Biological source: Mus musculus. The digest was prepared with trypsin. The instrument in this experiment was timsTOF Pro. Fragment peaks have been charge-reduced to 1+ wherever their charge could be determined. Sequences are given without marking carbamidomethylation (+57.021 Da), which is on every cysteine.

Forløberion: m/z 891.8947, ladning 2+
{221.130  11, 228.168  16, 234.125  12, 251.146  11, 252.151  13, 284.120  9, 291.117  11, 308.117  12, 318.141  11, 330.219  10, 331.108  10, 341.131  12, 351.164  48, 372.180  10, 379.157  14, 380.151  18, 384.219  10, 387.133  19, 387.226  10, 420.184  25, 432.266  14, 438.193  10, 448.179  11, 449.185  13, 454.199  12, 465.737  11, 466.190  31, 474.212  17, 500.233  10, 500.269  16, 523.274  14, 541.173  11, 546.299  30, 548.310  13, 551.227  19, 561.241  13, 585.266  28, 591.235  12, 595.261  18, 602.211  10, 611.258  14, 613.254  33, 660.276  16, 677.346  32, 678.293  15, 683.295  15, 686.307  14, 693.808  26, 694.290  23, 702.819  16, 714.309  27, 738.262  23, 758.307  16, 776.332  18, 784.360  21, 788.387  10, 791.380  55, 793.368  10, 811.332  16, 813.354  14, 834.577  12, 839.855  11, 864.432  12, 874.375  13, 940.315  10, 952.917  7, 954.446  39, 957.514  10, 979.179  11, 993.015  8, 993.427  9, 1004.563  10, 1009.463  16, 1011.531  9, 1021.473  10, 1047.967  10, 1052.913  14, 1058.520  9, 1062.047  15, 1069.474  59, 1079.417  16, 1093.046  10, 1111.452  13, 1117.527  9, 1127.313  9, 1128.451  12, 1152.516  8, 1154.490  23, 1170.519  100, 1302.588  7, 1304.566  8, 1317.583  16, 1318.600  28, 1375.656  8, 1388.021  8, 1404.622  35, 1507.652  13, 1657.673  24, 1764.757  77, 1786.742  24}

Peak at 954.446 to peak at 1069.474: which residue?
That is a gap of 115.028, so it matches aspartate (D) (residue mass 115.027).

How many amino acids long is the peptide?
Residue count: 15.

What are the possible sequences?
ASGYSFTDYNMNWVK, 99%

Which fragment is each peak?
1170.519 y(9), 1069.474 y(8), 791.380 y(6), 351.164 a(4), 954.446 y(7), 1404.622 y(11), 613.254 b(6), 677.346 y(5), 466.190 b(5), 546.299 y(4), 585.266 a(6), 714.309 b(7), 693.808 y(11)-H2O(2+), 694.290 y(11)-NH3(2+), 784.360 y(12)(2+), 595.261 b(6)-H2O, 702.819 y(11)(2+), 811.332 b(8)-H2O, 228.168 y(2)-H2O, 1317.583 y(10), 379.157 b(4), 686.307 a(7), 432.266 y(3), 448.179 b(5)-H2O, 438.193 a(5), 1152.516 y(9)-H2O